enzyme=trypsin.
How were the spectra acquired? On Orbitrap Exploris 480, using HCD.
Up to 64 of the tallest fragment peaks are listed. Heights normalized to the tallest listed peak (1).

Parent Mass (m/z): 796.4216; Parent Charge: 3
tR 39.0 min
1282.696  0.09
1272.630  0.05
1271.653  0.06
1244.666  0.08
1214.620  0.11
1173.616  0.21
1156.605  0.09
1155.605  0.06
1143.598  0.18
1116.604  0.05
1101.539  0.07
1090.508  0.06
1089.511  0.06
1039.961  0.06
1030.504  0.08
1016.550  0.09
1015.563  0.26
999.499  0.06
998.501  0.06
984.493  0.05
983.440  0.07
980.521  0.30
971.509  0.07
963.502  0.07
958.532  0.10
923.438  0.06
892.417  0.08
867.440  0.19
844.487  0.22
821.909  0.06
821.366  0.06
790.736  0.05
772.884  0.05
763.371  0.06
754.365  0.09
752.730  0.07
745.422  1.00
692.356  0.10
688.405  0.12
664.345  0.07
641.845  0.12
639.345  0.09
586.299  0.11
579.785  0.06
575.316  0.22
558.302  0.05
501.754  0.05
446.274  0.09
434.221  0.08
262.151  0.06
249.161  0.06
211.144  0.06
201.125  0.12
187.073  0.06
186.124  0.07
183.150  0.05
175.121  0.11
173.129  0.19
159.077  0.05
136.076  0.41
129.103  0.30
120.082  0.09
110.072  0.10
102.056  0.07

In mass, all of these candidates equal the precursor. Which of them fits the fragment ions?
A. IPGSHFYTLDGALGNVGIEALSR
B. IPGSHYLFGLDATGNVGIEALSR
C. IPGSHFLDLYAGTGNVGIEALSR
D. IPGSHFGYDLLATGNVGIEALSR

Result: C, IPGSHFLDLYAGTGNVGIEALSR.

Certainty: secure
Labelled peaks: y1 = 175.121; y2 = 262.151; y4 = 446.274; y5 = 575.316; y6 = 688.405; y7 = 745.422; y8 = 844.487; y9 = 958.532; y10 = 1015.563; y11 = 1116.604; y12 = 1173.616; y13 = 1244.666; b2 = 211.144; b8 = 867.440; b8²⁺ = 434.221; b9 = 980.521; b10 = 1143.598; b11 = 1214.620; b12 = 1271.653; b16²⁺ = 821.909; y12-H2O = 1155.605; y12-NH3 = 1156.605; b15-H2O²⁺ = 763.371; b20-NH3²⁺ = 998.501; a2 = 183.150; prec-NH3³⁺ = 790.736; int. GT = 159.077; int. LS-CO = 173.129; int. LS = 201.125; imm E = 102.056; imm H = 110.072; imm F = 120.082; imm Y = 136.076